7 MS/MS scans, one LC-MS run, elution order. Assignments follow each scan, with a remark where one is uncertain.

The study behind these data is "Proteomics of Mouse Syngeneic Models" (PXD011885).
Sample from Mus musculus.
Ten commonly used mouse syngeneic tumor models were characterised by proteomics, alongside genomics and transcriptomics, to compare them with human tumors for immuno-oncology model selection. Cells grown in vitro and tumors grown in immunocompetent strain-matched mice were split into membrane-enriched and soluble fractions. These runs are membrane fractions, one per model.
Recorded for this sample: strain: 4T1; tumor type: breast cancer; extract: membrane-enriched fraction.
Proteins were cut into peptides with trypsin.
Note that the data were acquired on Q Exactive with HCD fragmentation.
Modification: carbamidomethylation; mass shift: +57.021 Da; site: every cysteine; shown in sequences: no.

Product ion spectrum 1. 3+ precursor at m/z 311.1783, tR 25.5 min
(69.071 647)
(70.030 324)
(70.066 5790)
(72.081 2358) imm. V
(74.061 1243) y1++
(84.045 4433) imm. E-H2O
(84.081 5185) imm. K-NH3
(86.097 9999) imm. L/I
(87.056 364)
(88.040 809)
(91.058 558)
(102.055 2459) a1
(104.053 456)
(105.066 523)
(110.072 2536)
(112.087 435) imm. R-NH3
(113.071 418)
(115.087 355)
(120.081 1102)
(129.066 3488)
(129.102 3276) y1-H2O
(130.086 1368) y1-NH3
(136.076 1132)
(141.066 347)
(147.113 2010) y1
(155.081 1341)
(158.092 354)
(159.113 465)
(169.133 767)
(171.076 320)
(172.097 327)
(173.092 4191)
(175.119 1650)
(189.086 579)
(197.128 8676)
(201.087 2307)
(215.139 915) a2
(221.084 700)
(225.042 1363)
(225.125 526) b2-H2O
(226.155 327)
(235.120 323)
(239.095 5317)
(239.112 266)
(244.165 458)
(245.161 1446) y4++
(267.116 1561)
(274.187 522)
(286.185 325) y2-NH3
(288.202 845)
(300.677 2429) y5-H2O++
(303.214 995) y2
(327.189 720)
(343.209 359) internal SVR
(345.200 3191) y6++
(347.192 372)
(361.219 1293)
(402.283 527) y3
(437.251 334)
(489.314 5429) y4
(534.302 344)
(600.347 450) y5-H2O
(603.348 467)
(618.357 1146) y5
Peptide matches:
1) EIAESVRK (tentative, 50%)
2) ELAESVRK (tentative, 50%)
The I/L forms fit the peaks equally well.
Measured neutral mass: 930.513 Da

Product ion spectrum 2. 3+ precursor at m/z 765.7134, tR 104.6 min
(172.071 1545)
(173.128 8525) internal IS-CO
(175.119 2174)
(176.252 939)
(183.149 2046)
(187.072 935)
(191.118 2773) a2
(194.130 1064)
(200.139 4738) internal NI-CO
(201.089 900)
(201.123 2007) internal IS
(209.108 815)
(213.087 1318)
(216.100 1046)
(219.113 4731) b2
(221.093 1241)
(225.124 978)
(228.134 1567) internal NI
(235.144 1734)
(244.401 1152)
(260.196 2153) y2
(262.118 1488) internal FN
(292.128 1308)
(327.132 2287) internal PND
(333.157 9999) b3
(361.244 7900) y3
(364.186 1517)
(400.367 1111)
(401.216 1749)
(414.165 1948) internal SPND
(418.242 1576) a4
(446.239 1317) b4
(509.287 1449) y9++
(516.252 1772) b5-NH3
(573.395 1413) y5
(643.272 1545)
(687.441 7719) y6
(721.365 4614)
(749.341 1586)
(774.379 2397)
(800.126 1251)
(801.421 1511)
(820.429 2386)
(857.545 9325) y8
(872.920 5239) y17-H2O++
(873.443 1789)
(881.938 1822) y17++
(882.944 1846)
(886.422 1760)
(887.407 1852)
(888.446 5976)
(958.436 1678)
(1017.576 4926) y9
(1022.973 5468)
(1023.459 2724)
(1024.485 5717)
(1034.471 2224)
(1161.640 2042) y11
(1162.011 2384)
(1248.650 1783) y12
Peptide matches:
1) AFNISPNDTSSGSCGINLVTLK (firm, 99%)
Mods: only the fixed ones
Theoretical neutral mass: 2294.1213 Da
Intensity explained: 56%
Protein's organism: Mus musculus
Measured neutral mass: 2294.118 Da

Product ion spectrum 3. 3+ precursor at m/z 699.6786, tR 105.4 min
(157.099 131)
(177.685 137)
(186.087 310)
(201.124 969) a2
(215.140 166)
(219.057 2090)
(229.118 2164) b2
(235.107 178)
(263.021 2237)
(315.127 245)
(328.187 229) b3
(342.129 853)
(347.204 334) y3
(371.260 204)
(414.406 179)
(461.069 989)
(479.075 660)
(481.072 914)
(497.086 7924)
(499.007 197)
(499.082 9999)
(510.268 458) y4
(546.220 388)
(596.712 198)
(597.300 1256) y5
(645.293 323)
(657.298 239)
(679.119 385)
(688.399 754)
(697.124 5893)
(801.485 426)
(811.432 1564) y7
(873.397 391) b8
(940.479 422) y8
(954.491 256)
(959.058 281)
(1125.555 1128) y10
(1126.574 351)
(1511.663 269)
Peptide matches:
1) VEVPEDFGVGQEITSYTAR (firm, 99%)
Mods: none
Theoretical neutral mass: 2096.0062 Da
Intensity explained: 19%
Protein's organism: Mus musculus
Measured neutral mass: 2096.014 Da

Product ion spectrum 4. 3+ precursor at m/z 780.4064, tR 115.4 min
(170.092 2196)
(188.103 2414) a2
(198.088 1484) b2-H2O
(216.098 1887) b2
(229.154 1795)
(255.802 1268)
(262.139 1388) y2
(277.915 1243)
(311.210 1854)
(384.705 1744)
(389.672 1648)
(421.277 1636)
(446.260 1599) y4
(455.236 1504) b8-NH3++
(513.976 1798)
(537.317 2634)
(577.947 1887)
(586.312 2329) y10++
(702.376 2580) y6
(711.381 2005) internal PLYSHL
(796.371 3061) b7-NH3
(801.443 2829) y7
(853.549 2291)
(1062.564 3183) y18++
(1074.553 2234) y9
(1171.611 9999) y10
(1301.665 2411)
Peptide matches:
1) QSPLYSHLLEPSWVQQLADK (good, 90%)
Mods: none
Theoretical neutral mass: 2338.1957 Da
Intensity explained: 61%
Protein's organism: Mus musculus
Measured neutral mass: 2338.197 Da

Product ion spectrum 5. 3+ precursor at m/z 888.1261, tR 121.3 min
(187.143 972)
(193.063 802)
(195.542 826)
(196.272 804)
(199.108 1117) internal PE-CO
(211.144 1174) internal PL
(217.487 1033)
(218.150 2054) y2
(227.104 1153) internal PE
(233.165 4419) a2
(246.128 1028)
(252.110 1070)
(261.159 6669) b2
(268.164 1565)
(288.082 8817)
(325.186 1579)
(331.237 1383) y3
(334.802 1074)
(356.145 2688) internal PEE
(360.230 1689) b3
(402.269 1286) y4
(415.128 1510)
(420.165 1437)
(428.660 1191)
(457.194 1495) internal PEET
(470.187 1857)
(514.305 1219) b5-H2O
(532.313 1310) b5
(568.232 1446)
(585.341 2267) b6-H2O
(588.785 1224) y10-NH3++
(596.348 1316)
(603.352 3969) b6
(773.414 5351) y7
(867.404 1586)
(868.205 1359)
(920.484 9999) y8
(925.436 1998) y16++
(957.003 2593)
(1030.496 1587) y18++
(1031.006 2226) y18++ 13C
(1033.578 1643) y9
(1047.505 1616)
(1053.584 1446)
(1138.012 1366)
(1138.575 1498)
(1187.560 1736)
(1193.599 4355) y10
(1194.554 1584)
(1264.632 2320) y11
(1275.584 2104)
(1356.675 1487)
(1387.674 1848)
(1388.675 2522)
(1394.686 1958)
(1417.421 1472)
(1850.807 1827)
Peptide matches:
1) LFVATAPLPEETEACLFNQEALAK (firm, 99%)
Mods: only the fixed ones
Theoretical neutral mass: 2661.3360 Da
Intensity explained: 53%
Protein's organism: Mus musculus
Measured neutral mass: 2661.356 Da

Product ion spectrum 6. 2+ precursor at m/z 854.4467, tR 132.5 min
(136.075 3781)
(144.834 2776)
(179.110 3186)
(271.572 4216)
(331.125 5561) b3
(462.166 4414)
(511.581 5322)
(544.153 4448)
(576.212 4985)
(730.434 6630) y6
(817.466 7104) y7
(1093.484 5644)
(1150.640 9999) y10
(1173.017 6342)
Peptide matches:
1) QSDQVSFVSLIEDLK (good, 90%)
Mods: none
Theoretical neutral mass: 1706.8727 Da
Intensity explained: 39%
Protein's organism: Mus musculus
Measured neutral mass: 1706.879 Da

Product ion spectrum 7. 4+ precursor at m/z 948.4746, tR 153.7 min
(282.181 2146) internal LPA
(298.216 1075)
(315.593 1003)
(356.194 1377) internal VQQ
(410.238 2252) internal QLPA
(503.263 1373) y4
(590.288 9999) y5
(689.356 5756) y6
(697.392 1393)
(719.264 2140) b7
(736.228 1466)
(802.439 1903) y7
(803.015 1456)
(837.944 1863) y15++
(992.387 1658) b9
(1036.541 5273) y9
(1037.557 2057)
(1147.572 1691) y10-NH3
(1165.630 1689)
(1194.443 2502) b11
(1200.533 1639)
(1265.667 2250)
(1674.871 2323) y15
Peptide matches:
1) ECGSDGICISDLILDVQQLPAIQTQSFIVSNQNK (good, 90%)
Mods: only the fixed ones
Theoretical neutral mass: 3789.8553 Da
Intensity explained: 75%
Protein's organism: Mus musculus
Measured neutral mass: 3789.869 Da